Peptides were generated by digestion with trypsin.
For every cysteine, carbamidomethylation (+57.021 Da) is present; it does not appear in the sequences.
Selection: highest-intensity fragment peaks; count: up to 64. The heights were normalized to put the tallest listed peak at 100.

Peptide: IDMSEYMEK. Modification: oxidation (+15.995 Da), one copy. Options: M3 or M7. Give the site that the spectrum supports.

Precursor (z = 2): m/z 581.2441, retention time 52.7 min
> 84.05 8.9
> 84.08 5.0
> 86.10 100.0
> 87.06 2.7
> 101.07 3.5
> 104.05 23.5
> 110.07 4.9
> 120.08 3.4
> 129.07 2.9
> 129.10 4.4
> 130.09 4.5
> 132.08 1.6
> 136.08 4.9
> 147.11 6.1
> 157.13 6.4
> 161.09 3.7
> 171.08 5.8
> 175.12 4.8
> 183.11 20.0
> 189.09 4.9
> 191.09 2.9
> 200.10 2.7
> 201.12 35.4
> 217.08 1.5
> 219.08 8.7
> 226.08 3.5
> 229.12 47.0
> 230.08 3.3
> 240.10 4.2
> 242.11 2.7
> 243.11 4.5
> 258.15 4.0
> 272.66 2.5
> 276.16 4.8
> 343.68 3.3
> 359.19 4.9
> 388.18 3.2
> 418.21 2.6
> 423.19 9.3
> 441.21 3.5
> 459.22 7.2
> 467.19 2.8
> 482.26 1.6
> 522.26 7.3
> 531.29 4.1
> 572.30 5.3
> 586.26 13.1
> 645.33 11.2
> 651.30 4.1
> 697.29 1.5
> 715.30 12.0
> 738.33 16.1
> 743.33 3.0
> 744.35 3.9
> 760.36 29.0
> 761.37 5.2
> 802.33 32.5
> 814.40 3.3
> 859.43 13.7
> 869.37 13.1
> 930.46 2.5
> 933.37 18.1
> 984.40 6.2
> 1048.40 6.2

Assigned site M7: IDMSEYM(+15.99)EK. When tested against y4 at 586.26, y5 at 715.30 and y6 at 802.33, the placement at M7 holds and the placement at M3 does not.

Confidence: 99%
Peak assignments: E-H2O immonium (84.05); K-NH3 immonium (84.08); L/I immonium (86.10); M immonium (104.05); y1-H2O (129.10); y1-NH3 (130.09); Y immonium (136.08); y1 (147.11); int. SE-CO (189.09); int. MS-CO (191.09); a2 (201.12); int. SE (217.08); int. MS (219.08); b2 (229.12); y2-H2O (258.15); y2 (276.16); y3-CH4SO (359.19); y3 (423.19); y7(2+) (467.19); y4-CH4SO (522.26); y4 (586.26); y5-CH4SO (651.30); y5-H2O (697.29); y5 (715.30); y6-CH4SO (738.33); y6 (802.33); y7-CH4SO (869.37); y7 (933.37); y8-CH4SO (984.40); y8 (1048.40)